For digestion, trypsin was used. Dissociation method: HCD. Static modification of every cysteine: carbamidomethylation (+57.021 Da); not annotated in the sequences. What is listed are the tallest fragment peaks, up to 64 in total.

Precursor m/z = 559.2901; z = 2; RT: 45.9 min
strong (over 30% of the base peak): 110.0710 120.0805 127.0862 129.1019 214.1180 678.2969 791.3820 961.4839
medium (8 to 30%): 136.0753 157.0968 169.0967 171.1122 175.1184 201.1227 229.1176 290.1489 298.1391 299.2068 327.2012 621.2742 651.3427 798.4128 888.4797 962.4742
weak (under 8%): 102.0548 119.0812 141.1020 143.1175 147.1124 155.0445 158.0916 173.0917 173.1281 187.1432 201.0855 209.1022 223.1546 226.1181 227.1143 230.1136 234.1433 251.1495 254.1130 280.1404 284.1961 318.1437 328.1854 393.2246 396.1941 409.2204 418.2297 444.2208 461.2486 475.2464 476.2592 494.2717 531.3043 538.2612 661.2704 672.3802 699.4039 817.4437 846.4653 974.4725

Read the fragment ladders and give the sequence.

The precursor has m/z 559.2901 and charge 2+, which gives a neutral mass of 1116.566 Da.

y series, C-terminal end first, starting from the mass of water plus a proton (19.018):
y1 175.1184: +156.1006 = R
y(n) 461.2486: +286.1302 = a stretch that the mass alone does not identify
y(n) 621.2742: +160.0256 = C(+57.02)
y(n) 678.2969: +57.0227 = G
y(n) 791.3820: +113.0851 = L/I
y(n) 961.4839: +170.1019 = a gap that may be A + V, or G + L/I (this step gives no order)
Between the last y ion and the whole peptide (MH+): 156.09 = a gap that may be R, or G + V (this step gives no order)

b series, N-terminal residue first, counted from a proton (1.007):
b(n) 157.0968: +156.0895 = a gap that may be R, or G + V (this step gives no order)
b(n) 214.1180: +57.0212 = G
b(n) 327.2012: +113.0832 = L/I

Result: (156.0895 Da)GLLGC(286.1302 Da)R, incomplete where a mass is shown. Each L may be isoleucine.

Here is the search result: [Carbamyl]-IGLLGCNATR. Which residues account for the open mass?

Gap 156.0895 -> [Carbamyl]-I (156.090)
Gap 286.1302 -> NAT (286.128)
Peptide mass: 1116.571 Da (calculated).

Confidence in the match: very strong, 99%
What each peak is: 129.1019: a1 | 143.1175: internal-GL-CO | 157.0968: b1 | 158.0916: y1-NH3 | 171.1122: internal-GL | 173.0917: internal-AT | 175.1184: y1 | 214.1180: b2 | 284.1961: internal-GLL | 299.2068: a3 | 327.2012: b3 | 396.1941: y7(2+) | 444.2208: y4-NH3 | 461.2486: y4 | 621.2742: y5 | 661.2704: y6-NH3 | 678.2969: y6 | 791.3820: y7 | 961.4839: y9